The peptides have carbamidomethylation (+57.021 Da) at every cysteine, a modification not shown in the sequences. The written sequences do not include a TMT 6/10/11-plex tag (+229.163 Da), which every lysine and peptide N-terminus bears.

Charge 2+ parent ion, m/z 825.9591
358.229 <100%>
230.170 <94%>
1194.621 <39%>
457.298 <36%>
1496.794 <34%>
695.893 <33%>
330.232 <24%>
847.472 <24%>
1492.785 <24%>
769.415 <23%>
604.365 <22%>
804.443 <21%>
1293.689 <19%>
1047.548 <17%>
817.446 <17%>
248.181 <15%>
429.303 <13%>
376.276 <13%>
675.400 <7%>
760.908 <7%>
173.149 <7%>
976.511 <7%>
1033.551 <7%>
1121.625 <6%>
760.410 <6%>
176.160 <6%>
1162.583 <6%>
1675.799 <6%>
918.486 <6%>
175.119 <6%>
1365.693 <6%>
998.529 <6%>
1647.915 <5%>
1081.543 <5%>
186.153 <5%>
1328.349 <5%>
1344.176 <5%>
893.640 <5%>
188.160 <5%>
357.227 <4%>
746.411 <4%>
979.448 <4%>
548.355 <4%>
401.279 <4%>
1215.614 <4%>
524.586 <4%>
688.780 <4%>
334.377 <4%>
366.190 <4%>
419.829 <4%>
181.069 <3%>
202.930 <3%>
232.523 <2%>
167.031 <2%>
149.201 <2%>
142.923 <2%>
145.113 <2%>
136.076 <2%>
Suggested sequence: QVFAENKDEI
Estimated confidence: 99%
Mass error: +0.4 ppm | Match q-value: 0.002 | Protein: X-ray repair cross-complementing protein 5 (XRCC5, P13010) | Position in protein: 45-54 | Observed mass: 1649.904 Da | Termini: one end was not made by the enzyme
Peak labels:
y5: 847.472
y6: 976.511
y7: 1047.548
y8: 1194.621
y9: 1293.689
b1: 358.229
b2: 457.298
b3: 604.365
b4: 675.400
b5: 804.443
b6: 918.486
b8++: 695.893
b9++: 760.410
a1: 330.232
a2: 429.303
precursor-NH3++: 817.446
cleaved tag: 230.170
b9++ iso1: 760.908

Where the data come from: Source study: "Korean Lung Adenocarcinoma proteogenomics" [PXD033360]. Organism: Homo sapiens. Conditions of this sample: material: lung tissue; clinical group: never-smoker lung adenocarcinoma without EGFR or ALK alteration; extract: tryptic peptides, high-pH reversed-phase fraction, global proteome; fraction: 11. Digestion enzyme: trypsin. Fragmentation by HCD; spectra measured on Q Exactive.